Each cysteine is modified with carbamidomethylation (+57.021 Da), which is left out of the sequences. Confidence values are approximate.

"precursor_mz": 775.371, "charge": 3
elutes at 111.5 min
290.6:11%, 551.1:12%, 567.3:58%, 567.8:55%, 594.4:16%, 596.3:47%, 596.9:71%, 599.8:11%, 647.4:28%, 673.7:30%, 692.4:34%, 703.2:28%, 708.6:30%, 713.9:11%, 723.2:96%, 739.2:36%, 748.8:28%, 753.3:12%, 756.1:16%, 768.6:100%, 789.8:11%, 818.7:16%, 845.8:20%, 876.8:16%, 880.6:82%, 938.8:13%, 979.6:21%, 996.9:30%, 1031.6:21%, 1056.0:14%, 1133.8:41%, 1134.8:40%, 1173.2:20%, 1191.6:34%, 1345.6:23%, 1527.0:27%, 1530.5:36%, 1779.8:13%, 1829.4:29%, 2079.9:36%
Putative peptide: AFLYHDHFCPGVTSGYLLVK (90%)
Calculated monoisotopic mass: 2323.1460 Da
Share of listed intensity explained: 46%
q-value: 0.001
Protein match: Formylmethanofuran dehydrogenase subunit E domain-containing protein (dnm_057640, A0A975BQA2)
Residues: 211-230
Taxon: Desulfonema magnum
Residues the ladder does not order: A1-L3, Y4-D6, H7-F8, P10-G11, T13-S14, Y16-K20
Identified fragments:
290.6:11% "?", 551.1:12% "?", 567.3:58% "y11^2", 567.8:55% "?", 594.4:16% "?", 596.3:47% "b9^2", 596.9:71% "?", 599.8:11% "?", 647.4:28% "y12^2", 673.7:30% "b11^2", 692.4:34% "y6", 703.2:28% "?", 708.6:30% "?", 713.9:11% "b12-H2O^2", 723.2:96% "b12^2", 739.2:36% "?", 748.8:28% "?", 753.3:12% "?", 756.1:16% "?", 768.6:100% "?", 789.8:11% "y14^2", 818.7:16% "?", 845.8:20% "b15^2", 876.8:16% "?", 880.6:82% "y8", 938.8:13% "?", 979.6:21% "y9", 996.9:30% "y17^2", 1031.6:21% "b8", 1056.0:14% "?", 1133.8:41% "y11", 1134.8:40% "?", 1173.2:20% "?", 1191.6:34% "b9", 1345.6:23% "b11", 1527.0:27% "?", 1530.5:36% "?", 1779.8:13% "?", 1829.4:29% "?", 2079.9:36% "?"

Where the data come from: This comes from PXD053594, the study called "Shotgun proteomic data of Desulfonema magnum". Organism: Desulfonema magnum str. Montpellier. Conditions of this sample: material: cells; medium: succinate; extract: whole-cell lysate, in-solution tryptic digest (shotgun). The peptides result from digestion with trypsin. The experiment used Bruker Daltonics amaZon series as its mass spectrometer. Fragment masses are of low resolution, good to about 0.5 m/z.